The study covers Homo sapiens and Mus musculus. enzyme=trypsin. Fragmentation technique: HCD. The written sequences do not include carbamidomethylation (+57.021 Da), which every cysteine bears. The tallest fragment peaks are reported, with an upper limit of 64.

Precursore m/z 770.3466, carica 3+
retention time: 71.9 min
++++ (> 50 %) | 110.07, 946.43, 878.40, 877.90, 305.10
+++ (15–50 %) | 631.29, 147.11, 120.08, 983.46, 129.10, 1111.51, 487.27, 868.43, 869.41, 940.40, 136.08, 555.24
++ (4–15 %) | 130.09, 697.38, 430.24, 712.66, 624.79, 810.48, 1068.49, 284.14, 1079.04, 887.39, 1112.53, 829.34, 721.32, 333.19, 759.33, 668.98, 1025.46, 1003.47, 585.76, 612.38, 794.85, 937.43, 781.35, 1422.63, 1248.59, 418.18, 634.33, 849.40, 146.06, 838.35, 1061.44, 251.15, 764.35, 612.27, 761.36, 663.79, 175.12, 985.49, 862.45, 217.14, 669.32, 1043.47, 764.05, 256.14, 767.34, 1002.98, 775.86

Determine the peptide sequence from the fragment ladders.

The neutral mass is 2308.018 Da for the 3+ precursor at m/z 770.3466.

Reading the y ions from the C-terminus, with water plus a proton (19.018) as the start:
y1 147.11: +128.09 = K
y2 333.19: +186.08 = W
y3 430.24: +97.05 = P
y4 487.27: +57.03 = G
y5 634.33: +147.06 = F
y7 868.43: +234.10 = possibly A + Y, or F + S, or H + P
y8 983.46: +115.03 = D
y9 1111.51: +128.05 = Q
y10 1248.59: +137.08 = H
y(n) 1422.63: +174.04 = a stretch of undetermined residues
From the final y ion to the whole peptide (MH+): 886.40 = a stretch of undetermined residues

In the b series, reading runs from the N-terminus and begins at a proton (1.007):
b(n) 305.10: +304.09 = a stretch of undetermined residues
b(n) 418.18: +113.08 = L/I
b(n) 555.24: +137.06 = H
b(n) 612.27: +57.03 = G
b(n) 759.33: +147.06 = F
b(n) 887.39: +128.06 = Q
b(n) 1061.44: +174.05 = perhaps S + S

The steps fix <304.09>LHGFQ<174.05>HQD<234.10>FGPWK, where a mass stands for residues that they leave open. I and L are not distinguished.

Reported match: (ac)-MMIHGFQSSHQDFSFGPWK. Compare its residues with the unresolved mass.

304.09: (ac)-MM, 304.092 by calculation
174.05: SS, 174.064 by calculation
234.10: FS, 234.100 by calculation
The peptide's calculated mass is 2308.019 Da.

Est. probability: 99%
Marked peaks:
m/z 110.07: Imm-H
m/z 120.08: Imm-F
m/z 129.10: y1-18
m/z 130.09: y1-17
m/z 146.06: a1
m/z 147.11: y1
m/z 251.15: internal IH
m/z 256.14: internal PW-28
m/z 284.14: internal PW
m/z 305.10: b2
m/z 333.19: y2
m/z 418.18: b3
m/z 430.24: y3
m/z 487.27: y4
m/z 555.24: b4
m/z 612.27: b5
m/z 624.79: y10^2+
m/z 631.29: y16^3+
m/z 634.33: y5
m/z 663.79: b11^2+
m/z 712.66: y18^3+
m/z 759.33: b6
m/z 764.35: prec-18^3+
m/z 767.34: y13-17^2+
m/z 775.86: y13^2+
m/z 794.85: b13^2+
m/z 829.34: b14-18^2+
m/z 838.35: b14^2+
m/z 849.40: y14^2+
m/z 868.43: y7
m/z 877.90: y15^2+
m/z 878.40: y15^2+ isotope
m/z 887.39: b7
m/z 937.43: y16-18^2+
m/z 940.40: b16^2+
m/z 946.43: y16^2+
m/z 983.46: y8
m/z 1002.98: y17^2+
m/z 1061.44: b9
m/z 1068.49: y18^2+
m/z 1111.51: y9
m/z 1248.59: y10
m/z 1422.63: y12